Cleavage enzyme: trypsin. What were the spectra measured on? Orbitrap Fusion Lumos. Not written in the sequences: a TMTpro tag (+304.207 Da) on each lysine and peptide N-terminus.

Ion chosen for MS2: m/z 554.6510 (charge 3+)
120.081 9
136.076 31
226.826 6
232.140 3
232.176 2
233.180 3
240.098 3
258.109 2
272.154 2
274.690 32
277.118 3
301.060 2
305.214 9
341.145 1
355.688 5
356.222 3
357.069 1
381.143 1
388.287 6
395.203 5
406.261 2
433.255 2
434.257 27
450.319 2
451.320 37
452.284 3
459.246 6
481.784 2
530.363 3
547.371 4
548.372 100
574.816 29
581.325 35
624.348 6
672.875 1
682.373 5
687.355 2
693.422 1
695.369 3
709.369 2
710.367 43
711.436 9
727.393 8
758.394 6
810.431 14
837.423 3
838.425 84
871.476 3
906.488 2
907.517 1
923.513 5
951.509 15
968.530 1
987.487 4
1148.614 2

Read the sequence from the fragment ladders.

Precursor record: m/z 554.6510 | charge 3+ | neutral mass 1660.931 Da.

The y series goes from the C-terminus, and its starting value is water plus a proton (19.018):
y1 451.320: +432.302 = K(+304.21)
y2 548.372: +97.052 = P
y3 711.436: +163.064 = Y
How far from the last y ion to MH+? 950.50 = an unresolved gap

The b series is read from the N-terminus and starts from a proton (1.007):
b1 434.257: +433.250 = E with the terminal +304.21
b2 581.325: +147.068 = F
b3 710.367: +129.042 = E
b4 838.425: +128.058 = Q
b5 951.509: +113.084 = L/I
Taking water and the last b ion from MH+ leaves 692.42 = an unresolved gap

The spectrum is assigned to EFEQIYPK, calculated mass 1660.932 Da. These steps cannot tell L from I.

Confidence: near certain, 99%
What each peak is:
451.320 → y1
548.372 → y2
274.690 → y2++
711.436 → y3
356.222 → y3++
434.257 → b1
581.325 → b2
710.367 → b3
838.425 → b4
951.509 → b5
530.363 → y2-H2O
693.422 → y3-H2O
406.261 → a1
682.373 → a3
810.431 → a4
923.513 → a5
240.098 → EQ-H2O internal
258.109 → EQ internal
277.118 → FE internal
120.081 → imm(F)
136.076 → imm(Y)
305.214 → whole tag